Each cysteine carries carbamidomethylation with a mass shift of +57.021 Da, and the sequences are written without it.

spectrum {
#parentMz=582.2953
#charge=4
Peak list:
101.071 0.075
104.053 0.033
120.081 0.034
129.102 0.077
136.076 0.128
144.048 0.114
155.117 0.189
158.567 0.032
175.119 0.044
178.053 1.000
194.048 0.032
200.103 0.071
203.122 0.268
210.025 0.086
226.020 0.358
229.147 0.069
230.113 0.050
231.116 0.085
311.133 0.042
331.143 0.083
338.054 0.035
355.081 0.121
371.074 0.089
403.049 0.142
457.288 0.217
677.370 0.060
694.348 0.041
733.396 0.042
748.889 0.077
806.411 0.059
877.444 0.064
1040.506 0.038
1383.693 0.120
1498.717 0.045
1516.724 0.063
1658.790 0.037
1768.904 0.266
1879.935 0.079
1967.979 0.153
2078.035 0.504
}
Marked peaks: 101.071 is immonium Q | 104.053 is immonium M | 136.076 is immonium Y | 175.119 is y1 | 200.103 is internal QA | 203.122 is a2 | 229.147 is y4^2 | 231.116 is b2 | 331.143 is internal MQA | 457.288 is y4 | 677.370 is y6 | 748.889 is y13^2 | 806.411 is y7 | 877.444 is y8 | 1040.506 is y9 | 1383.693 is y12 | 1768.904 is y16 | 1879.935 is y17-NH3 | 1967.979 is y18 | 2078.035 is y19-H2O
Proposed peptide: VMQAQGSQLTNKYAEGYPGKR 0.99
Mods: none | Theoretical neutral mass: 2325.1536 Da | Precursor error: -0.6 ppm | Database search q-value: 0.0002 | Organism: Escherichia coli | Neutral mass: 2325.152 Da | Residues the ladder does not order: V1-M2, A4-Q5, G6-Q8, T10-K12, G16-Y17, P18-K20

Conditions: The biological material was derived from Escherichia coli. Sample conditions: strain: chi1488 (minicell-producing); material: minicells (cell poles); extract: anti-GFP pull-down of MS2-GFP-bound RNA, on-bead tryptic digest. The proteins underwent trypsin digestion. For these measurements the instrument was Q Exactive Plus. Multiply charged fragments may be listed at their singly charged m/z, since the data were charge-deconvoluted.